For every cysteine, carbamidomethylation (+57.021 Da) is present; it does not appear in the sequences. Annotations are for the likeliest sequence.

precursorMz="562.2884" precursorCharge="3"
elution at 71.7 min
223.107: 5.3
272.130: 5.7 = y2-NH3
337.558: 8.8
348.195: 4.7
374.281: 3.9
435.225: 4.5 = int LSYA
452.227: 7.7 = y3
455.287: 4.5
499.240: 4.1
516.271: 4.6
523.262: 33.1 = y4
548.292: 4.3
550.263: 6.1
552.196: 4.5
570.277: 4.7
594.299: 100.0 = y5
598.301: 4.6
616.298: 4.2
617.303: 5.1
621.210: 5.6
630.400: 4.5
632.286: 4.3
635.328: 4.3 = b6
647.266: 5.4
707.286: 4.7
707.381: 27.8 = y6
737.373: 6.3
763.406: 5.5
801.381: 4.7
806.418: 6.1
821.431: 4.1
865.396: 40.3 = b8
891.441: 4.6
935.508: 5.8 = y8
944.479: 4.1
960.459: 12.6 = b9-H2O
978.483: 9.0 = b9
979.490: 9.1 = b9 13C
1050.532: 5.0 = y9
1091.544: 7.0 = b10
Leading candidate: LLSYASDDLLAAYNR, very high, 99%
Mods: none | Elemental formula: C75H117N19O25 | Bonds covered: 7 of 14 | Protein: RagB/SusD domain protein (Fjoh_4672, A5FAV5) | Protein positions: 278-292 | Neutral mass: 1683.843 Da | Order not fixed by the main ion series: L1-S6, Y13-R15

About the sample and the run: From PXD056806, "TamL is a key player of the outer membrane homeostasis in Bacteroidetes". Source organism: Flavobacterium johnsoniae. Experimental condition: medium: CYE medium. Protease for the digest: trypsin. The instrument used was timsTOF Pro.